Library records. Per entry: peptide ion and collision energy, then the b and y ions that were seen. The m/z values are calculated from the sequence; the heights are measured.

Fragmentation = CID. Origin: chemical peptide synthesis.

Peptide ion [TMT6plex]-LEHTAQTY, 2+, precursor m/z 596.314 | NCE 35
182.081;0.03 "y1"
283.129;0.07 "y2"
343.254;0.01 "b1"
355.705;0.08 "b4^2"
391.224;0.13 "b5^2"
411.187;0.05 "y3"
455.253;1.00 "b6^2"
472.297;0.06 "b2"
482.225;0.05 "y4"
505.777;0.56 "b7^2"
583.272;0.02 "y5"
609.356;0.13 "b3"
710.403;0.13 "b4"
720.331;0.02 "y6"
781.441;0.39 "b5"
909.499;0.11 "b6"

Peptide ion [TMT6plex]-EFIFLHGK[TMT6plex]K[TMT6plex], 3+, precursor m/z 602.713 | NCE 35
359.213;0.29 "b1"
367.270;0.10 "y2^2"
376.276;0.39 "y1"
395.781;0.87 "y3^2"
464.311;0.96 "y4^2"
506.281;0.34 "b2"
508.792;0.12 "b6^2"
520.853;0.37 "y5^2"
537.303;0.06 "b7^2"
594.387;0.40 "y6^2"
619.365;0.27 "b3"
650.929;0.33 "y7^2"
715.932;0.40 "b8^2"
724.463;1.00 "y8^2"
733.534;0.13 "y2"
766.434;0.36 "b4"
790.555;0.27 "y3"
879.518;0.37 "b5"
927.614;0.18 "y4"
1016.577;0.14 "b6"
1040.698;0.01 "y5"
1073.598;0.04 "b7"
1187.766;0.02 "y6"

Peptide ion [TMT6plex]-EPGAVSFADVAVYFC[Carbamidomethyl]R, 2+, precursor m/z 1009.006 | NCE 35
335.150;0.02 "y2"
359.213;0.38 "b1"
456.266;0.05 "b2"
482.218;0.05 "y3"
513.287;0.07 "b3"
515.245;0.02 "y8^2"
550.763;0.02 "y9^2"
584.324;0.23 "b4"
624.298;0.37 "y10^2"
645.281;0.20 "y4"
667.814;0.01 "y11^2"
683.393;0.21 "b5"
717.348;0.02 "y12^2"
744.350;0.10 "y5"
752.866;0.05 "y13^2"
770.425;0.12 "b6"
781.377;0.17 "y14^2"
815.387;0.26 "y6"
829.903;0.23 "y15^2"
914.455;0.89 "y7"
917.493;0.28 "b7"
988.530;0.06 "b8"
1029.482;0.17 "y8"
1100.519;0.24 "y9"
1103.557;0.66 "b9"
1202.625;0.12 "b10"
1247.588;0.18 "y10"
1273.663;0.13 "b11"
1334.620;0.45 "y11"
1372.731;0.16 "b12"
1433.688;0.16 "y12"
1504.725;0.06 "y13"
1535.794;0.05 "b13"
1561.747;0.05 "y14"
1658.800;1.00 "y15"
1682.863;0.01 "b14"
1842.893;0.09 "b15"

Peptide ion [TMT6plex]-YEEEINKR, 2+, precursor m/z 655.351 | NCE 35
303.214;0.08 "y2"
330.195;0.06 "y5^2"
393.234;0.45 "b1"
417.257;0.02 "y3"
459.238;0.01 "y7^2"
522.276;1.00 "b2"
530.341;0.04 "y4"
568.295;0.05 "b7^2"
651.319;0.04 "b3"
659.383;0.06 "y5"
788.426;0.44 "y6"
893.445;0.02 "b5"
917.469;0.45 "y7"
1007.488;0.36 "b6"
1135.583;0.62 "b7"

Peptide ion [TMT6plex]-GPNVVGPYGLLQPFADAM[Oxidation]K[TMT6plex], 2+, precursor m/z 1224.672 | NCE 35
498.287;0.10 "b3"
594.348;0.40 "y3"
597.356;0.50 "b4"
696.424;0.70 "b5"
753.446;0.30 "b6"
1013.562;0.20 "b8"
1024.533;0.70 "y7"
1070.583;0.10 "b9"
1152.592;0.10 "y8"
1183.667;0.70 "b10"
1265.676;0.20 "y9"
1296.751;0.30 "b11"
1424.810;1.00 "b12"
1435.782;0.10 "y11"
1695.898;0.20 "y13"
1752.919;0.50 "y14"
1851.988;0.20 "y15"
1854.995;0.60 "b16"

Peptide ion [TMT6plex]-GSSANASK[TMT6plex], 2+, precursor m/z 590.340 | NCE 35
287.192;0.28 "b1"
374.224;0.42 "b2"
376.276;0.86 "y1"
403.732;0.04 "y6^2"
461.256;0.55 "b3"
463.308;0.91 "y2"
532.293;0.87 "b4"
534.345;0.97 "y3"
646.336;0.99 "b5"
648.388;1.00 "y4"
717.373;0.76 "b6"
719.425;0.71 "y5"
804.405;0.62 "b7"
806.457;0.71 "y6"
893.489;0.59 "y7"

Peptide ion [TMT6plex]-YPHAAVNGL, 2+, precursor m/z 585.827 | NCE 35
303.166;0.08 "y3"
349.695;0.30 "b4^2"
385.213;0.89 "b5^2"
393.234;0.10 "b1"
402.235;0.04 "y4"
434.748;0.58 "b6^2"
473.272;0.04 "y5"
490.286;0.02 "b2"
491.769;1.00 "b7^2"
520.280;0.56 "b8^2"
544.309;0.05 "y6"
627.345;0.24 "b3"
698.382;0.19 "b4"
769.419;0.26 "b5"
778.421;0.06 "y8"
868.488;0.28 "b6"

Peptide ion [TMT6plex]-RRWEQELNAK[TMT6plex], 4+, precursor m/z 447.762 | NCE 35
224.160;0.04 "y2^2"
271.690;0.02 "b2^2"
281.182;0.03 "y3^2"
286.503;0.08 "b4^3"
329.189;0.12 "b5^3"
337.724;0.01 "y4^2"
364.730;0.03 "b3^2"
372.203;1.00 "b6^3"
376.276;0.54 "y1"
386.271;0.01 "b1"
402.245;0.01 "y5^2"
409.898;0.83 "b7^3"
429.251;0.11 "b4^2"
466.274;0.11 "y6^2"
468.260;0.01 "y9^3"
471.591;0.50 "b9^3"
493.280;0.03 "b5^2"
530.795;0.14 "y7^2"
542.372;0.01 "b2"
557.801;0.32 "b6^2"
561.356;0.22 "y3"
614.343;0.36 "b7^2"
623.835;0.01 "y8^2"
671.365;0.33 "b8^2"
674.440;0.02 "y4"

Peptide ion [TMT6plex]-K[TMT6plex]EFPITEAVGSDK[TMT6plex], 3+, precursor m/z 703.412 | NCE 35
358.739;0.13 "b2^2"
376.276;0.30 "y1"
432.273;0.18 "b3^2"
480.800;0.08 "b4^2"
491.303;0.10 "y2"
537.342;0.34 "b5^2"
578.335;0.26 "y3"
587.428;0.23 "b1"
623.348;0.03 "y10^2"
635.356;1.00 "y4"
652.387;0.95 "b7^2"
687.905;0.89 "b8^2"
716.471;0.06 "b2"
734.425;0.30 "y5"
737.440;1.00 "b9^2"
765.950;0.45 "b10^2"
805.462;0.18 "y6"
809.466;0.10 "b11^2"
863.539;0.08 "b3"
866.980;0.25 "b12^2"
934.504;0.08 "y7"
1035.552;0.11 "y8"
1073.676;0.05 "b5"
1148.636;0.01 "y9"
1174.724;0.01 "b6"
1245.689;0.04 "y10"
1303.766;0.01 "b7"
1374.803;0.03 "b8"
1392.757;0.01 "y11"

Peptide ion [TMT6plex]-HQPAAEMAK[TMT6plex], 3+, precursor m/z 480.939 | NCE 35
248.147;0.23 "b2^2"
289.680;0.06 "y3^2"
296.674;0.07 "b3^2"
332.192;0.33 "b4^2"
354.202;0.02 "y4^2"
367.229;0.29 "b1"
376.276;0.43 "y1"
389.720;0.02 "y5^2"
425.239;0.01 "y6^2"
432.232;1.00 "b6^2"
447.313;0.70 "y2"
473.765;0.19 "y7^2"
495.288;0.18 "b2"
497.753;0.55 "b7^2"
533.271;0.40 "b8^2"
578.353;0.30 "y3"
592.340;0.02 "b3"
663.378;0.06 "b4"
707.396;0.14 "y4"
734.415;0.08 "b5"
778.433;0.12 "y5"
863.457;0.06 "b6"